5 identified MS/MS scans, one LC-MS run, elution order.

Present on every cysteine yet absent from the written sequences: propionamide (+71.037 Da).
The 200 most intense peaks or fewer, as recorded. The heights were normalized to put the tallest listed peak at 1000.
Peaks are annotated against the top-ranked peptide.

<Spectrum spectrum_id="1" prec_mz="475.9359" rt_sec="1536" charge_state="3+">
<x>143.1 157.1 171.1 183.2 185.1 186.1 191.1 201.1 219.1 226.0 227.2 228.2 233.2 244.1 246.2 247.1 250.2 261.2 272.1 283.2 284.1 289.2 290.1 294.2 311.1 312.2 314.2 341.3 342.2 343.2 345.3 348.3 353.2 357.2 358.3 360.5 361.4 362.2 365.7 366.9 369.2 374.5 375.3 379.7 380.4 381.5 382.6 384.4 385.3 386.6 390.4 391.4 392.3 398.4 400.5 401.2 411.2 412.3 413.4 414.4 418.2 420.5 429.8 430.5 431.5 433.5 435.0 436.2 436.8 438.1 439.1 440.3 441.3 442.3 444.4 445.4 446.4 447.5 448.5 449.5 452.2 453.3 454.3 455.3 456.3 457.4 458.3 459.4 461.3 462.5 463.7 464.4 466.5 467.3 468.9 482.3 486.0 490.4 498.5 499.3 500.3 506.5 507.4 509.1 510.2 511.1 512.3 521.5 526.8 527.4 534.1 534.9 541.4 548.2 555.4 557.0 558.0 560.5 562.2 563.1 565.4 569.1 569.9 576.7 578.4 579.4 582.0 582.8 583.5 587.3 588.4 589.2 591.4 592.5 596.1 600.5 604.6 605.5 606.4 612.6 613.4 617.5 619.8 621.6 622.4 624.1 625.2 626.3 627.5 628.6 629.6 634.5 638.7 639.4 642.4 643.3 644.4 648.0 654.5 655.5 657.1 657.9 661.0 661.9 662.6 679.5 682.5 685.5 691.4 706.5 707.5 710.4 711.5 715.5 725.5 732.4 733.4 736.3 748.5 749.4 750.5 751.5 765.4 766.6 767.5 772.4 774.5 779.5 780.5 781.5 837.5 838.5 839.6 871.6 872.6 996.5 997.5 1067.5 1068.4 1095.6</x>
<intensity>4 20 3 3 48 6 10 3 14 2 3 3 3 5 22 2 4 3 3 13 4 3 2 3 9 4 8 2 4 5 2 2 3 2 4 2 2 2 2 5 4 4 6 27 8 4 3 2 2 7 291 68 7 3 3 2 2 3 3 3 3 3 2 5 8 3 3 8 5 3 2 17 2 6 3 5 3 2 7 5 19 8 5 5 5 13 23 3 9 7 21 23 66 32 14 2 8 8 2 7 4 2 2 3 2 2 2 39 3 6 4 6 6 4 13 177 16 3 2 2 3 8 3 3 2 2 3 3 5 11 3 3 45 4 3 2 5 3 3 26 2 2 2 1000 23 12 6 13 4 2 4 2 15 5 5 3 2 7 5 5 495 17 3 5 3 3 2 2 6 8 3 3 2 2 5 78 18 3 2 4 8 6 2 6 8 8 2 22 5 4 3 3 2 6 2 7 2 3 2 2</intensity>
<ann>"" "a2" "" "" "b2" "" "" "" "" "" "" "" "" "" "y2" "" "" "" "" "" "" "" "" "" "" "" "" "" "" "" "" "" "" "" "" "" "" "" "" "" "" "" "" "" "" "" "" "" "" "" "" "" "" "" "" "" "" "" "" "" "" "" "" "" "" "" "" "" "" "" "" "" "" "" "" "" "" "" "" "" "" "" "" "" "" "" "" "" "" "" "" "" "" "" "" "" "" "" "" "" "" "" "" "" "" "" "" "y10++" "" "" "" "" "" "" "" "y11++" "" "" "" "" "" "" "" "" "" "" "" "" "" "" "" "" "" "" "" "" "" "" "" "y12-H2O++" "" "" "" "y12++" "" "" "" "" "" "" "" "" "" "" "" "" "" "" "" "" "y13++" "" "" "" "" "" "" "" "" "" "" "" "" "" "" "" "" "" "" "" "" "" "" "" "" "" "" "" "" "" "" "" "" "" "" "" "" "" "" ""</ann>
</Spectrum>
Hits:
1) IAEAAVVGKPDEVK (prob. 99%)
Formula: C63H108N16O21; Monoisotopic mass: 1424.7875 Da; Explained intensity: 54%; Stretches of unproven order: A5-E12, V13-K14

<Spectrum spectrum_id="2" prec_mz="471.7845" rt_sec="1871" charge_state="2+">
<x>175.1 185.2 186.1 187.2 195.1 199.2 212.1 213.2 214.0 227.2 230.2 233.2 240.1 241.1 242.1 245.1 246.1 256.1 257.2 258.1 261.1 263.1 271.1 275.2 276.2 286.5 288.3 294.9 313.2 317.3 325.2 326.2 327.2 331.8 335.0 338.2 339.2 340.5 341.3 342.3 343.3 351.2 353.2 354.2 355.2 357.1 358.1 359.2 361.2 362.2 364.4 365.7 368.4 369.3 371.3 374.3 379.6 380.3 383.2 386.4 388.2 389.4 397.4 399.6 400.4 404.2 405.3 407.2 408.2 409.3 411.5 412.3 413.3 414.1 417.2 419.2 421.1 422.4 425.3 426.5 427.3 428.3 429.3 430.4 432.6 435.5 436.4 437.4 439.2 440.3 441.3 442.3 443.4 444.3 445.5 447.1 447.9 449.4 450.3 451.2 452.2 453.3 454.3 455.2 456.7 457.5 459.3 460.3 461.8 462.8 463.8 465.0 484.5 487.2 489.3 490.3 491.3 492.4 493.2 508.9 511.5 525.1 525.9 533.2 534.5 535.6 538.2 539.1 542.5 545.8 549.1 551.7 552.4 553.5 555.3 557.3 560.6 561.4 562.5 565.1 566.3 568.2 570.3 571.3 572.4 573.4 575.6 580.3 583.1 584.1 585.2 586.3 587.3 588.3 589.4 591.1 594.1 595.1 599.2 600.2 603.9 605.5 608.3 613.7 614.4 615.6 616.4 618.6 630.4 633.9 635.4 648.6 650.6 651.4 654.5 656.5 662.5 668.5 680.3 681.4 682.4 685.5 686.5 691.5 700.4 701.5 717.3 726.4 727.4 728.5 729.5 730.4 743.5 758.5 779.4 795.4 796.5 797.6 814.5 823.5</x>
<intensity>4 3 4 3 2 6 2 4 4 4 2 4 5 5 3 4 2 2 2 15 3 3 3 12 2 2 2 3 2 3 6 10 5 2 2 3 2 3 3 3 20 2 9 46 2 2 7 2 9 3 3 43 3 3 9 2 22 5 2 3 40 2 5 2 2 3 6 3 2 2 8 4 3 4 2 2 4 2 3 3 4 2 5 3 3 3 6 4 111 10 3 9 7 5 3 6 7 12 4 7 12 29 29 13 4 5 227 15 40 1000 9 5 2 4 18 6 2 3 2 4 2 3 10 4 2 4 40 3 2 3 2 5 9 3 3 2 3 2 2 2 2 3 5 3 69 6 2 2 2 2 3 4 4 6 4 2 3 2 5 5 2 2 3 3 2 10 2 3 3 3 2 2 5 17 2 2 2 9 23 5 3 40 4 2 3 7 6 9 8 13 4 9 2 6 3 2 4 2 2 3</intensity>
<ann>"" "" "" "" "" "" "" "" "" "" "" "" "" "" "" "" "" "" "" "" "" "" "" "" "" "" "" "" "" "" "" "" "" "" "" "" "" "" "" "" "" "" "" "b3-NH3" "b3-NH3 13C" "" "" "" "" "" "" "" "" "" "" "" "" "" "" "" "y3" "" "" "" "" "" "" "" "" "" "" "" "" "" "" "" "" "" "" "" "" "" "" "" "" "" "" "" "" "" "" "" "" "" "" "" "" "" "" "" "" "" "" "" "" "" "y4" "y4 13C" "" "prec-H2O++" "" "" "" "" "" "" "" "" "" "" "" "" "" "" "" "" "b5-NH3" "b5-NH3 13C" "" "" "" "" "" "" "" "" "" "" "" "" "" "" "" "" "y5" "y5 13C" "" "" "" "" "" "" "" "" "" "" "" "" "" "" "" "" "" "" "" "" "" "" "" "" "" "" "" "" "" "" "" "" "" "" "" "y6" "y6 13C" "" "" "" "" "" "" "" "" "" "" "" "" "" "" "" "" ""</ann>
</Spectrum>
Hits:
1) QEIIALQK (prob. 99%)
Formula: C42H75N11O13; Monoisotopic mass: 941.5546 Da; Explained intensity: 58%; Stretches of unproven order: Q1-E2, L6-K8

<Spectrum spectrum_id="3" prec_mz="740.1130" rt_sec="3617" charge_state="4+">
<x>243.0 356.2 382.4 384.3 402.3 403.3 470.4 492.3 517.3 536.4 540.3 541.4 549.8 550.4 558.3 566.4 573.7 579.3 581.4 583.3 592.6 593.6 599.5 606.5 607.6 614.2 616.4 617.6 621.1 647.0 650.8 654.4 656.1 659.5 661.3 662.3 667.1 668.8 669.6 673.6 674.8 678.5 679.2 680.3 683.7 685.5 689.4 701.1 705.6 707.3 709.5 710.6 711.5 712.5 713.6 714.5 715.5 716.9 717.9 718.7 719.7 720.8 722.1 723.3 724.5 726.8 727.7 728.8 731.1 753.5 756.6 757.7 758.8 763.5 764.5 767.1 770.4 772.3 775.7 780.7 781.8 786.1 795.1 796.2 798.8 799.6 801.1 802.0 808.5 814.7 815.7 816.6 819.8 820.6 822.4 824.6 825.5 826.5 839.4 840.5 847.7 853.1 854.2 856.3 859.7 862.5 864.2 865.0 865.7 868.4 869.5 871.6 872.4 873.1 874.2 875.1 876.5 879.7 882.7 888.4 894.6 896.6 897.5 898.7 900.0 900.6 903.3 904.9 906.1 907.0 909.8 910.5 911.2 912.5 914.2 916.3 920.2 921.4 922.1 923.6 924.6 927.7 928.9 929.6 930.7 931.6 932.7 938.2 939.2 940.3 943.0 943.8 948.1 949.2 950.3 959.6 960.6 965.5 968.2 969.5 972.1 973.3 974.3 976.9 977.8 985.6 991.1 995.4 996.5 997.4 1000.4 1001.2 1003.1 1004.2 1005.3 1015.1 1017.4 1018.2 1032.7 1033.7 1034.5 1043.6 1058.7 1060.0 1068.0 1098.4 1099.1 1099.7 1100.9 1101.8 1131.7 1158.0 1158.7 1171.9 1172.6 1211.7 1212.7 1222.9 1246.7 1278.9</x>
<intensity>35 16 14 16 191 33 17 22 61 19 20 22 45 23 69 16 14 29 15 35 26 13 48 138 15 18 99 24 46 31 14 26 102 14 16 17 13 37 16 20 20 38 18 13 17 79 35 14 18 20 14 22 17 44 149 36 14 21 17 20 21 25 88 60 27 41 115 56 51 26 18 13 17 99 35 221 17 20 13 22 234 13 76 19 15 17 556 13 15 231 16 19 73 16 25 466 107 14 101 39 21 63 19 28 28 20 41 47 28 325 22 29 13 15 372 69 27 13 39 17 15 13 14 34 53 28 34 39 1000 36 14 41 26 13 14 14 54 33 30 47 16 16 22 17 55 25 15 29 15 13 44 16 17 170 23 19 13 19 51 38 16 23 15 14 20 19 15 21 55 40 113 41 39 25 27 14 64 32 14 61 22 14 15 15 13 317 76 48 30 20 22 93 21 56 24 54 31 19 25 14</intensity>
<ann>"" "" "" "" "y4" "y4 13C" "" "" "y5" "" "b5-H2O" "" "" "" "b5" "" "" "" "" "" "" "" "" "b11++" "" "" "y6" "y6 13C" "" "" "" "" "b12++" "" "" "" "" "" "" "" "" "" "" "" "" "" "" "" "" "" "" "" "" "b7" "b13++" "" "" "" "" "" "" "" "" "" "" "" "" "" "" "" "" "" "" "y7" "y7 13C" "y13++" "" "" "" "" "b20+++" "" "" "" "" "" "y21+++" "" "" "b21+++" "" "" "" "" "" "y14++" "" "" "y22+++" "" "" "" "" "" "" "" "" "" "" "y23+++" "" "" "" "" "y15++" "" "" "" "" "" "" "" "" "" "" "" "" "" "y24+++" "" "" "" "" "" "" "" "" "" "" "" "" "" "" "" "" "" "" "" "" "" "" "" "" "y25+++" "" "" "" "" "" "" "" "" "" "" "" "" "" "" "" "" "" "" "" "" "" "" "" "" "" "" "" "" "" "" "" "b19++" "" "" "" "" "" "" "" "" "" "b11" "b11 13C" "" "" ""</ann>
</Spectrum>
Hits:
1) IELSDPGKEEIVDYEKYGEFVDPGTK (prob. 99%)
Formula: C133H201N29O47; Monoisotopic mass: 2956.4230 Da; Explained intensity: 51%; Stretches of unproven order: P6-G7, K8-I11, Y14-E19, P23-K26

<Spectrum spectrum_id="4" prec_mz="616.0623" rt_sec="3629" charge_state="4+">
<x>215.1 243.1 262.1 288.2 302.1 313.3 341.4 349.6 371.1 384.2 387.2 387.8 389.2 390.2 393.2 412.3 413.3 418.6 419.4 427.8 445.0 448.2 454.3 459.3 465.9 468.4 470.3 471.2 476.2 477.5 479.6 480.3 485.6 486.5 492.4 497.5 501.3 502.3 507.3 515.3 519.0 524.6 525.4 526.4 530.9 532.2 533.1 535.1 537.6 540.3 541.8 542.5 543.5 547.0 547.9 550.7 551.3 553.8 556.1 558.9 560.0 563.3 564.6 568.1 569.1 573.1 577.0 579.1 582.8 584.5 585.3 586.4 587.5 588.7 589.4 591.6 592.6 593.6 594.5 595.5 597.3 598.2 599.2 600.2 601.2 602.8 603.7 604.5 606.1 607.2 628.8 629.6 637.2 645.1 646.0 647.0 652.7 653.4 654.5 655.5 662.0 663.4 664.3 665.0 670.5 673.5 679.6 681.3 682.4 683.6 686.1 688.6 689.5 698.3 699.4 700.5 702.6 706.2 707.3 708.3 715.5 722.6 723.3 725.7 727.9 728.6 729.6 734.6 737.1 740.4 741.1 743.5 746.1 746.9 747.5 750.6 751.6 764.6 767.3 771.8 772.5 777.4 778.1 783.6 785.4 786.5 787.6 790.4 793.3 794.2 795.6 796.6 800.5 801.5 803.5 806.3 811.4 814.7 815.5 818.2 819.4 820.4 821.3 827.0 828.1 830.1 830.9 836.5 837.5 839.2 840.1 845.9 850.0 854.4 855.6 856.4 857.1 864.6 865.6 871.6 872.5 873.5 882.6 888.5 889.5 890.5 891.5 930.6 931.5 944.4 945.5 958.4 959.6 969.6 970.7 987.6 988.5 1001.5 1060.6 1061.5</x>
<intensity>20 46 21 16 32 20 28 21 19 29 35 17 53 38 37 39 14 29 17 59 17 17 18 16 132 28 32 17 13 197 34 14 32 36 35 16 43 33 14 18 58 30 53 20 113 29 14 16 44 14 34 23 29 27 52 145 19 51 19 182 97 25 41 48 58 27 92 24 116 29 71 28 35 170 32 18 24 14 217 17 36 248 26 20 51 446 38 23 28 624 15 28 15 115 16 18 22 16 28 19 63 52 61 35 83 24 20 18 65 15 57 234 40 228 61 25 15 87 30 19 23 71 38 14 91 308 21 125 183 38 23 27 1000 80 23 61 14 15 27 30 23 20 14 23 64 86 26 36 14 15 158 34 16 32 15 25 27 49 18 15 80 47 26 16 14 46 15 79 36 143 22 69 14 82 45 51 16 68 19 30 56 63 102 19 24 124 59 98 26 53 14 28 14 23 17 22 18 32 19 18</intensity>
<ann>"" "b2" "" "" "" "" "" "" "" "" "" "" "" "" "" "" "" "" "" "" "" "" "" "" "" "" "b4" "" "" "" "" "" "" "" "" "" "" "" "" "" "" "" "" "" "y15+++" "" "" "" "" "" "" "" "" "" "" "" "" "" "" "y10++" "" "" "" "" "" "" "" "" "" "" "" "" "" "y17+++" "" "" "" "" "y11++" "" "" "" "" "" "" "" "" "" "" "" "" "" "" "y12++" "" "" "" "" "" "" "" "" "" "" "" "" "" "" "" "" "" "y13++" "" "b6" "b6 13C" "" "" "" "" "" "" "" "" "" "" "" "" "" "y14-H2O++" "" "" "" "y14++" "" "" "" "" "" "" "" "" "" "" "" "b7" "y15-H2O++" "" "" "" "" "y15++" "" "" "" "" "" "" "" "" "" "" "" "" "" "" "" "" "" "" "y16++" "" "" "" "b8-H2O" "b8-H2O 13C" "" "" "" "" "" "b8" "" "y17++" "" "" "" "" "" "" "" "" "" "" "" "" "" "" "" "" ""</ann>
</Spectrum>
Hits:
1) LEQVDISSVDSTALDDLKAEQGK (prob. 99%)
Formula: C103H173N27O42; Monoisotopic mass: 2460.2231 Da; Explained intensity: 30%; Stretches of unproven order: L1-E2, Q3-V4, D5-I6, L14-K23

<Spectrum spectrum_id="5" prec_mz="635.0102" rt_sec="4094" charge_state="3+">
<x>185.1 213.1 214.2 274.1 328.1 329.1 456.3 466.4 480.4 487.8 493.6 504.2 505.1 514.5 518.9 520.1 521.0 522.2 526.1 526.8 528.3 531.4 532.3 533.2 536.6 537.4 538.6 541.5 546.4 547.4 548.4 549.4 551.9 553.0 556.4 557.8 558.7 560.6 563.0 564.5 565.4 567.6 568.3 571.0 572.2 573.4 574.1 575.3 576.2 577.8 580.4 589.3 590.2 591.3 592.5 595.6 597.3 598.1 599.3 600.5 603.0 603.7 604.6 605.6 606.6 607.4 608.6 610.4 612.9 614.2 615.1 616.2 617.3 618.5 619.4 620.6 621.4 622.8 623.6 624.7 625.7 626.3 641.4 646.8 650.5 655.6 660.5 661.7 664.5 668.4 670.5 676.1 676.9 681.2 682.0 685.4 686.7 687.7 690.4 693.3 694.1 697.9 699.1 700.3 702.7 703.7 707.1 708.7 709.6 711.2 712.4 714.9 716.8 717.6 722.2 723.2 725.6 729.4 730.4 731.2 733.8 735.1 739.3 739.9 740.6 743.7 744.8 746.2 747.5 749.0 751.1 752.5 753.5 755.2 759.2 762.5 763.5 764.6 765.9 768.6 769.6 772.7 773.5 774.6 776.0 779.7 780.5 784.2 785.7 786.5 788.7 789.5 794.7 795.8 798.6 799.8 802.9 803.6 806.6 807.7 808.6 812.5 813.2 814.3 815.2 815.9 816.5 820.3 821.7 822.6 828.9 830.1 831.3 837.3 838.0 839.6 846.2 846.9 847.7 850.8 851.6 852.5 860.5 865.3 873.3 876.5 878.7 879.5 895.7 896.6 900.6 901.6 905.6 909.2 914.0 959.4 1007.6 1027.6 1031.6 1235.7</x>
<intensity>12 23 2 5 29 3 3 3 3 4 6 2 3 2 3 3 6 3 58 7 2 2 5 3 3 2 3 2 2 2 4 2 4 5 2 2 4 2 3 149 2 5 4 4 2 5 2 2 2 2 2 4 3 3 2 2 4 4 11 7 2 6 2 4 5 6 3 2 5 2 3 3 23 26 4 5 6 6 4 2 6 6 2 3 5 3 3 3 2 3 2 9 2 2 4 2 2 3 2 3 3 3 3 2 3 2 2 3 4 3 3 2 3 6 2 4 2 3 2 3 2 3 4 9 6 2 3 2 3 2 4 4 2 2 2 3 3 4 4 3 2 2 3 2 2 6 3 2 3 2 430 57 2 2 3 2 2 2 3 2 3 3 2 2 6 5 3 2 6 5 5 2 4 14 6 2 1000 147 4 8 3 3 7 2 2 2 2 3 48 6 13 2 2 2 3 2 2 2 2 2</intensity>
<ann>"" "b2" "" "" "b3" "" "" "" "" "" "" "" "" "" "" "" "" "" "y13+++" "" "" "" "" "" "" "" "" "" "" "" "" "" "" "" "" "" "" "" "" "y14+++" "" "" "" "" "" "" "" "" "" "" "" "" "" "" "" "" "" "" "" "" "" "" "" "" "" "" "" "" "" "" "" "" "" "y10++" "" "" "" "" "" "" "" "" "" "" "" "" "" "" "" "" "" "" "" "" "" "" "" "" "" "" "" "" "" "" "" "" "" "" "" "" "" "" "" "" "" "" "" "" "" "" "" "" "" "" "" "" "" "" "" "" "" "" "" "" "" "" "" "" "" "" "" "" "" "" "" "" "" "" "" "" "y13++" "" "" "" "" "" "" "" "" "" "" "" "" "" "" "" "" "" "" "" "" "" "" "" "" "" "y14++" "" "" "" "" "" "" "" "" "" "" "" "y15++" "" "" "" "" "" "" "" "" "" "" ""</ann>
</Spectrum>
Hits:
1) LVDPQDYLSVIKEEVR (prob. 90%)
Formula: C85H139N21O28; Monoisotopic mass: 1902.0098 Da; Explained intensity: 67%; Stretches of unproven order: P4-D6, Y7-R16

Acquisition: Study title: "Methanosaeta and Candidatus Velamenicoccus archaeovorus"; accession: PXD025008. Conditions of this sample: run type: fraction series; organism: Methanosaeta and Candidatus Velamenicoccus archaeovorus (enrichment culture); material: cells; medium: methanogenic medium with limonene as carbon source; extract: 10 000 S pellet (10kS cells); fraction: gel slice 04. The protein sample was treated with trypsin for digestion. Run on LTQ Orbitrap Velos, fragmented with CID. Low-resolution MS/MS; allow 0.5 m/z on fragment masses.